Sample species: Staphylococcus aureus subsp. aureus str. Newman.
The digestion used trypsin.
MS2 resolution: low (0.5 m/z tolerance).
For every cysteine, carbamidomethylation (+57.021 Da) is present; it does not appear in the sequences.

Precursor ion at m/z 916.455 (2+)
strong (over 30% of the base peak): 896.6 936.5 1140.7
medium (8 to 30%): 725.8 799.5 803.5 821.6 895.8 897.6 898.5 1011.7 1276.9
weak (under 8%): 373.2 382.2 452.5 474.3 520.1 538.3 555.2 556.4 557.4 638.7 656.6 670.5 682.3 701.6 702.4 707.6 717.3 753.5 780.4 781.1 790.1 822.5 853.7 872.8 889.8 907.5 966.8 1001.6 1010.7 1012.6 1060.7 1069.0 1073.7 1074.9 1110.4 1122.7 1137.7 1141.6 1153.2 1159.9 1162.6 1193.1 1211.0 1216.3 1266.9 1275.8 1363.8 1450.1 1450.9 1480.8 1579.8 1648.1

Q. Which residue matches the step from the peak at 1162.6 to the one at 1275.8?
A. Observed 113.2, residue mass 113.1, matched to leucine or isoleucine (L/I).

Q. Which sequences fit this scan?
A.
1. SFFSSK[+8.0142]EDPELCVLR[+10.0083] | 0.99

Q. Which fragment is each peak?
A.
b3: 382.2
b5-H2O: 538.3
b5: 556.4
y4: 557.4
y5: 670.5
y12^2+: 725.8
y6: 799.5
b7-H2O: 803.5
b7: 821.6
b7 isotope: 822.5
y7: 896.6
y7 isotope: 897.6
prec-H2O^2+: 907.5
b8: 936.5
y8: 1011.7
y8 isotope: 1012.6
y9-H2O: 1122.7
y9: 1140.7
y9 isotope: 1141.6
b10: 1162.6
b11: 1275.8
y10: 1276.9
y11: 1363.8
y12: 1450.9
y13-H2O: 1579.8

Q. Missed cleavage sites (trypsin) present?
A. Missed sites: 0.

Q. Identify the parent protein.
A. Pyridoxamine 5'-phosphate oxidase N-terminal domain-containing protein (NWMN_2282, A0A0H3KET0), residues 104 to 118.

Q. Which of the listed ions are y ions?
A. y4, y5, y6, y7, y8, y9, y10, y11 and y12.